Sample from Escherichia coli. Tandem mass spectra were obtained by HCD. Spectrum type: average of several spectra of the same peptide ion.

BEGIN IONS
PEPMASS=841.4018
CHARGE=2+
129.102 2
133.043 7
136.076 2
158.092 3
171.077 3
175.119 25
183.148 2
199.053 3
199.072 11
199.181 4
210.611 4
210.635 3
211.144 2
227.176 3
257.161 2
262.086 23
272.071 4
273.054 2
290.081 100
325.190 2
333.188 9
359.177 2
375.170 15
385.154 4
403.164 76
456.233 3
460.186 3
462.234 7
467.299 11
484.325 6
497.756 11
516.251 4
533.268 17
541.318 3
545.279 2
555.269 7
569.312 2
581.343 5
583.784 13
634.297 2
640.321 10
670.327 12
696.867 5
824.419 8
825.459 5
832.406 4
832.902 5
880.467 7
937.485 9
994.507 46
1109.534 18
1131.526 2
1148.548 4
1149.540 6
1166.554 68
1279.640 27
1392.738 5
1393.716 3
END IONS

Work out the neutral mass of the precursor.
1680.789 Da, which is the difference m/z − 1.00728 multiplied by 2.

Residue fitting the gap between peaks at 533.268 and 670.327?
The difference is 137.059, which corresponds to histidine (H), residue mass 137.059.

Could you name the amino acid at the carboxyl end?
The residue is arginine (R).

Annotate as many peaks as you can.
175.119 is y1; 333.188 is y3; 462.234 is y4; 533.268 is y5; 670.327 is y6; 880.467 is y8; 937.485 is y9; 994.507 is y10; 497.756 is y10 2+; 1109.534 is y11; 555.269 is y11 2+; 1166.554 is y12; 583.784 is y12 2+; 1279.640 is y13; 640.321 is y13 2+; 696.867 is y14 2+; 290.081 is b2; 403.164 is b3; 516.251 is b4; 1149.540 is b11; 158.092 is y1-NH3; 1148.548 is y12-H2O; 272.071 is b2-H2O; 385.154 is b3-H2O; 1131.526 is b11-H2O; 133.043 is a1; 262.086 is a2; 375.170 is a3; 183.148 is int. PL-CO; 199.181 is int. II-CO; 211.144 is int. PL; 227.176 is int. II; 325.190 is int. GGPL

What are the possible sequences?
C[Carbamidomethyl]EIIGN[Deamidated]GGPLHAESAR - firm

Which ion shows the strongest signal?
The signal at m/z 290.081 corresponds to b2, namely the first 2 residues (CE), charge 1+.